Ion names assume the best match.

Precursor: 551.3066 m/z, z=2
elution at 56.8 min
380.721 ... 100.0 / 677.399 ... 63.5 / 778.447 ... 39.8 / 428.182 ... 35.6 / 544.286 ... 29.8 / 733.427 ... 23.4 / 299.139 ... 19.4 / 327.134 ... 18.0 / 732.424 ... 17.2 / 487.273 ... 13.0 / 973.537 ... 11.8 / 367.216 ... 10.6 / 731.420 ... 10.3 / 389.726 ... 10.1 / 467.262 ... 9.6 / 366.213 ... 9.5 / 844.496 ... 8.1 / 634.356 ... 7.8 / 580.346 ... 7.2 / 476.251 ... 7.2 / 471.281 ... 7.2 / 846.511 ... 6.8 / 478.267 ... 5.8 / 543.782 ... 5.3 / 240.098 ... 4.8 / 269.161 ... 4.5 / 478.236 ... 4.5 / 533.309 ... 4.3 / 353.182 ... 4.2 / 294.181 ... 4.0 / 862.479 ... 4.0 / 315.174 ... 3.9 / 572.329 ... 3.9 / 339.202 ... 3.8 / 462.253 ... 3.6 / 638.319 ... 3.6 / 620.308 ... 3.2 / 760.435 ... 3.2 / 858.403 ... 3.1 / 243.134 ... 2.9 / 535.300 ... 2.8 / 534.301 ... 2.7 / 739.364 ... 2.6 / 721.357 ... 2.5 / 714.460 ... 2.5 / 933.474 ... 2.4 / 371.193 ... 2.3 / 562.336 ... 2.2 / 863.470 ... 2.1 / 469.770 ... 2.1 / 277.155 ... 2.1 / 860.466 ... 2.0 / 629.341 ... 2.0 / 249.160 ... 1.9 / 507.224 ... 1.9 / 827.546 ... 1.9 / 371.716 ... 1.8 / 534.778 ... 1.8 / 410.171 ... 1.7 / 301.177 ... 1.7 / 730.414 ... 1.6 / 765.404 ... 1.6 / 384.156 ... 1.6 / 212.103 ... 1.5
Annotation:
535.300,y4
634.356,y5 +V
731.420,y6 +P
366.213,y6^2
844.496,y7 +I
973.537,y8 +E
487.273,y8^2
371.193,b3 +QEI
478.267,y8-H2O^2
240.098,b2-H2O
353.182,b3-H2O
Candidates, best first:
- QEIPVNVRF - 90%
Molecular formula: C50H80N14O14 | Calculated monoisotopic mass: 1100.5978 Da | Error: +0.7 ppm | Intensity explained: 14% | Backbone bonds with an ion: 5 of 8 | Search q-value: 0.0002 | Source protein: Cytosolic non-specific dipeptidase (CNDP2, Q96KP4) | Protein positions: 152-160 | Protein's organism: Homo sapiens | Residues whose order the peaks leave open: N6-F9

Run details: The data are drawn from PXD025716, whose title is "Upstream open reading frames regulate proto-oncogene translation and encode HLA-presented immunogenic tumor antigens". The sample was sourced from Homo sapiens. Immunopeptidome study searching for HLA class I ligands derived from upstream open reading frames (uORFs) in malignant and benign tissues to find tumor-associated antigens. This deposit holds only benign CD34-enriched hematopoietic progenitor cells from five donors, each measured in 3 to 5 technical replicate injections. Conditions of this sample: material: CD34-enriched hematopoietic progenitor cells from mobilized blood; clinical group: benign (no hematological malignancy); extract: HLA class I peptides (W6/32 immunoaffinity); method: nano-LC-MS/MS, Orbitrap Fusion Lumos, CID, positive. No protease digestion was performed before the peptides were measured. Fragmentation: CID.